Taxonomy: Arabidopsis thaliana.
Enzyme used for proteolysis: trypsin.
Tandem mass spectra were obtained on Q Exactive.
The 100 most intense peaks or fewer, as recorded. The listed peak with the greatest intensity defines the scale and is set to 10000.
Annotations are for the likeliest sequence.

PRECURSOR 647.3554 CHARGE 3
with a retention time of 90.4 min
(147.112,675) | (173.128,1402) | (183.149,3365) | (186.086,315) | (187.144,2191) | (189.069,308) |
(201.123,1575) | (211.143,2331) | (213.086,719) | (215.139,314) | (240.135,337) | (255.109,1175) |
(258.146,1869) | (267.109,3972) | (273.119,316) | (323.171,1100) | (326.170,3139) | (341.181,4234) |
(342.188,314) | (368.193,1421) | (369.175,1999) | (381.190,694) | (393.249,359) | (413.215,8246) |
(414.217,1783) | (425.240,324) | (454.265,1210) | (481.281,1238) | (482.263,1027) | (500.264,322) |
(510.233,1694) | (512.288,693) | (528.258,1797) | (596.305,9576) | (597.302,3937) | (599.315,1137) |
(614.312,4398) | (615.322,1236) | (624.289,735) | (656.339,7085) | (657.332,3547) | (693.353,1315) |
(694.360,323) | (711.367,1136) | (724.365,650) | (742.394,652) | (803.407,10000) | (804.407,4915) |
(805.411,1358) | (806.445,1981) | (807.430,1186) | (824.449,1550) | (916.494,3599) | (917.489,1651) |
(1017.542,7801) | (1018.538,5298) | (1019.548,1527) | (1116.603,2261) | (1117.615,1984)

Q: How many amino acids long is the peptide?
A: 18 residues in total.

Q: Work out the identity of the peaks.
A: 147.112 is y1 | 173.128 is int SL-CO | 183.149 is int PL-CO | 186.086 is b2 | 187.144 is int TL-CO | 201.123 is int SL | 211.143 is int PL | 213.086 is int DP | 215.139 is int TL | 255.109 is b3-H2O | 258.146 is y2-H2O | 267.109 is int HE | 273.119 is b3 | 326.170 is int IDP | 368.193 is b4-H2O | 369.175 is b4-NH3 | 381.190 is int GSVH | 413.215 is y3 | 414.217 is y3 M+1 | 425.240 is int DPLV | 481.281 is b5-H2O | 482.263 is b5-NH3 | 500.264 is y9-H2O++ | 512.288 is y4 | 596.305 is b6-H2O | 599.315 is y5 | 614.312 is b6 | 656.339 is y6 | 693.353 is b7-H2O | 694.360 is b7-H2O M+1 | 711.367 is b7 | 803.407 is y7 | 804.407 is y7 M+1 | 805.411 is y7 M+2 | 806.445 is b8-H2O | 807.430 is b8-NH3 | 824.449 is b8 | 916.494 is y8 | 917.489 is y8 M+1 | 1017.542 is y9 | 1018.538 is y9 M+1 | 1019.548 is y9 M+2 | 1116.603 is y10 | 1117.615 is y10 M+1

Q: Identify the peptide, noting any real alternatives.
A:
* QGSLIDPLVTLFGSVHEK [0.99]

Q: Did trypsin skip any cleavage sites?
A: Missed sites: 0.

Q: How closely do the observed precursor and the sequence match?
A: The calculated m/z comes out at 647.3544, for an error of +1.5 ppm.

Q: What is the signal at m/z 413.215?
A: m/z 413.215 is identified as y3, representing the last 3 residues (HEK), charge 1+.

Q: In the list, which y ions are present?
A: y1, y3, y4, y5, y6, y7, y8, y9 and y10.